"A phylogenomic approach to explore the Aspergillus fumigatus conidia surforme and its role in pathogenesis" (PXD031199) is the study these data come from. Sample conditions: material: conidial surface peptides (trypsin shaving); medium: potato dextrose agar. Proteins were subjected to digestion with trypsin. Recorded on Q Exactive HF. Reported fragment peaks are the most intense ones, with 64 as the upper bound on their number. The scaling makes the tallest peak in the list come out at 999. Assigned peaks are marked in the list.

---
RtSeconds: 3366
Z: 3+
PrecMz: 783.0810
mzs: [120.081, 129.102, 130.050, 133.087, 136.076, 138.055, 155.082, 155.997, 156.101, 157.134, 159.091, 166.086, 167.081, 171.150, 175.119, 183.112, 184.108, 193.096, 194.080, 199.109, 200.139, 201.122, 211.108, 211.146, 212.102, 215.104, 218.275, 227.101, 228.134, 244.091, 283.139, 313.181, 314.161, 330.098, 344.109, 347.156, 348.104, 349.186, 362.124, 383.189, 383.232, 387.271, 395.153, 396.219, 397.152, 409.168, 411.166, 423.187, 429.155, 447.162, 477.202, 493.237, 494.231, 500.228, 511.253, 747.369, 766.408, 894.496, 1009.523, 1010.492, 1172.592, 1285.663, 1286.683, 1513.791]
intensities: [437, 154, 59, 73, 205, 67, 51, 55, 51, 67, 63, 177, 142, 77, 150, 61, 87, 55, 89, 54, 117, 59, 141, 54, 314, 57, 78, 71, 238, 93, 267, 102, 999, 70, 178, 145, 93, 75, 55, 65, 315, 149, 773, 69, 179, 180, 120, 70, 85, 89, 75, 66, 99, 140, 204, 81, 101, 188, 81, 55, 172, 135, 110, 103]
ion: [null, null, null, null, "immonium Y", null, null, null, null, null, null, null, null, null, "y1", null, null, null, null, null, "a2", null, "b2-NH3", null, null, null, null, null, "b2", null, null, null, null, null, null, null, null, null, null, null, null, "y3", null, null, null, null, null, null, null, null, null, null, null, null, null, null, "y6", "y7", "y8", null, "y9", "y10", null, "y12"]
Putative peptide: VQPNPGQLDIIYDKTYDIVR
Posterior probability: 90%
Also possible: none
Modifications: none
Theoretical neutral mass: 2346.2220 Da
Matched intensity: 20%
Bonds covered: 9 of 19
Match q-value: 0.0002
Specificity: one end was not made by the enzyme
Order taken from the database: V1-Q2, P3-L8, D9-I10, T15-D17, I18-V19